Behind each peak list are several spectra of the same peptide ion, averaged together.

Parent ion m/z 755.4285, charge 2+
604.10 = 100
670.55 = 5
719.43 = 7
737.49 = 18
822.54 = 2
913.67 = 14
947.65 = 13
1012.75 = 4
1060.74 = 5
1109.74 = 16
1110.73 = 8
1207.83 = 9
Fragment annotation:
- y6+, 670.55
- y8+ +GW, 913.67
- y9+ +V, 1012.75
- y10+ +P, 1109.74
- y11++ +P, 604.10
- b8-H2O+, 822.54
- y10+ isotope, 1110.73
ID: ATMPPVGWSIPILK (90%)
Formula: C72H116N16O17S
Intensity explained: 75%
Bond coverage: 5 of 13

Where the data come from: This sample is of Zea mays origin. Note that fragmentation was by HCD. Fragments were measured at unit resolution, so match them within 0.5 m/z.